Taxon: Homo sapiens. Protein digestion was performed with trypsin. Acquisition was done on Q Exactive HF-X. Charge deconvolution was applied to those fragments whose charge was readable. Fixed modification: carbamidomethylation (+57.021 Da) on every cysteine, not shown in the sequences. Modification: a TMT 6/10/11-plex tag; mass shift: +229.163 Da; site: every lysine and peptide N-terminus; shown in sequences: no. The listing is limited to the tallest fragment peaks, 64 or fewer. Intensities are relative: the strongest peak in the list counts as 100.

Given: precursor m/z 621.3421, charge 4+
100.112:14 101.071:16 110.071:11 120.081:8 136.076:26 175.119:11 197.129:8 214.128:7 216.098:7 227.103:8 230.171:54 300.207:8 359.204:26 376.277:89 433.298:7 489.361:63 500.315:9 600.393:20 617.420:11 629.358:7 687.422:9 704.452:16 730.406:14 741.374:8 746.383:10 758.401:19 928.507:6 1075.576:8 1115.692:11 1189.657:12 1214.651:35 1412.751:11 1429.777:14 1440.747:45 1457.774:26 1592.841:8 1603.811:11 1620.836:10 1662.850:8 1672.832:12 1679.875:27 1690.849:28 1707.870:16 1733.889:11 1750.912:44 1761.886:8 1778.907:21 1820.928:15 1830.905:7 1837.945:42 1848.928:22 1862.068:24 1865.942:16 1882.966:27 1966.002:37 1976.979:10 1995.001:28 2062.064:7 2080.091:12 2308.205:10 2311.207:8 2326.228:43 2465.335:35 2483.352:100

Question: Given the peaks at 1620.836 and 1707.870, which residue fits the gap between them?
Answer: The step is 87.034; serine (S) has residue mass 87.032 and matches it.

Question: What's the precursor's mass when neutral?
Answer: It comes to 2481.339 Da, via (m/z − 1.00728) × 4.

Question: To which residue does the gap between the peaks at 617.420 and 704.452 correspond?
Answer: The difference is 87.032, which corresponds to serine (S), residue mass 87.032.

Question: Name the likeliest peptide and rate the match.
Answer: {"NREELGFRPEYSASQLK": "99%"}

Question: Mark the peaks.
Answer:
ion	m/z
immonium Q	101.071
immonium F	120.081
immonium Y	136.076
int SQ	216.098
int PE	227.103
tag ion	230.171
y(1)	376.277
y(2)	489.361
b(2)	500.315
y(3)-NH3	600.393
y(3)	617.420
b(3)	629.358
y(4)-NH3	687.422
y(4)	704.452
a(4)	730.406
b(4)-NH3	741.374
b(4)	758.401
b(6)	928.507
b(7)	1075.576
b(8)-NH3	1214.651
a(10)	1429.777
b(10)-NH3	1440.747
b(10)	1457.774
a(11)	1592.841
b(11)-NH3	1603.811
b(11)	1620.836
a(12)	1679.875
b(12)-NH3	1690.849
b(12)	1707.870
a(13)	1750.912
b(13)-NH3	1761.886
b(13)	1778.907
a(14)	1837.945
b(14)-NH3	1848.928
b(14)	1865.942
y(15)-NH3	1966.002
b(15)-NH3	1976.979

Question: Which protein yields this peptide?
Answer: Poly [ADP-ribose] polymerase 1 (PARP1, P09874), residues 166 to 182.

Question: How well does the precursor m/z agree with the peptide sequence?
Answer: The calculated m/z is 621.3418, so the error is +0.5 ppm.